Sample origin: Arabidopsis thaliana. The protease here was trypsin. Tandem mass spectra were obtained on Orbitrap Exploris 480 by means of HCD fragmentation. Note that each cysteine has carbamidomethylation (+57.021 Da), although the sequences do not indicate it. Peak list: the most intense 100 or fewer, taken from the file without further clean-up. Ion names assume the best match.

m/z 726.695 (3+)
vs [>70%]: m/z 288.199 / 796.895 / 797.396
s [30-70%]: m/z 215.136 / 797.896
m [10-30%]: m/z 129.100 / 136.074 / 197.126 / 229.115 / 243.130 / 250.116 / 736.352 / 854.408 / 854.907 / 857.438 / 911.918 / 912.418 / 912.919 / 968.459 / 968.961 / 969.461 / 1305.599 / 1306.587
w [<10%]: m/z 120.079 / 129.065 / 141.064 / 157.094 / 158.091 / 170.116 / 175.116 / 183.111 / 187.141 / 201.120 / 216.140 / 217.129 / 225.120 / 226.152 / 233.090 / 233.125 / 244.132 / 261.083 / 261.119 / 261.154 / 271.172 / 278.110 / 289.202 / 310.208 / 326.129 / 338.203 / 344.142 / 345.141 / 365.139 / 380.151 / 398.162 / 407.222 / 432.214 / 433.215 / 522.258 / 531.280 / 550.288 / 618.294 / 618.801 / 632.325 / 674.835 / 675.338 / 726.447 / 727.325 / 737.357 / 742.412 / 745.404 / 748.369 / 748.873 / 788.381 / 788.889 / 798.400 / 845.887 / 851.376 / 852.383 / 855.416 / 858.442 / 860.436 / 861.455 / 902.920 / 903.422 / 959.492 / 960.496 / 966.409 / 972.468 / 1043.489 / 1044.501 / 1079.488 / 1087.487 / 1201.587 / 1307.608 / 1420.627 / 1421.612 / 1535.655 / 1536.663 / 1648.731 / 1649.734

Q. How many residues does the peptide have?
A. Residue count: 18.

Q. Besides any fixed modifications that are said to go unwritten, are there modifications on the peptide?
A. No.

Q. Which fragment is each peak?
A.
175.116  y1
288.199  y2
550.288  y4
736.352  y6
851.376  y7
966.409  y8
1079.488  y9
618.294  y10^2
674.835  y11^2
748.369  y12^2
796.895  y13^2
854.408  y14^2
911.918  y15^2
968.459  y16^2
243.130  b2
158.091  y1-NH3
271.172  y2-NH3
788.381  y13-NH3^2
845.887  y14-NH3^2
902.920  y15-H2O^2
225.120  b2-H2O
338.203  b3-H2O
215.136  a2
201.120  int. LD-CO
229.115  int. LD
344.142  int. LDD
742.412  int. PFLRID
120.079  F immonium
216.140  a2 iso1
244.132  b2 iso1
289.202  y2 iso1
345.141  int. LDD iso1
618.801  y10^2 iso1
675.338  y11^2 iso1
737.357  y6 iso1
748.873  y12^2 iso1
788.889  y13-NH3^2 iso1
797.396  y13^2 iso1
797.896  y13^2 iso2
798.400  y13^2 iso3
852.383  y7 iso1
854.907  y14^2 iso1
855.416  y14^2 iso2
903.422  y15-H2O^2 iso1
912.418  y15^2 iso1
912.919  y15^2 iso2
968.961  y16^2 iso1
969.461  y16^2 iso2

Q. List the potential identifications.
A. ELLDDPFLRIDDGEFDLR
How sure: 99%
Probable second peptide in the scan: NYSPYYNTIDDLKDQIVDLTVGNNK [z=4] - y2 261.154, b2 278.110, b3 365.139, y4 432.214, y5 531.280, y6 632.325, y7 745.404, y8 860.436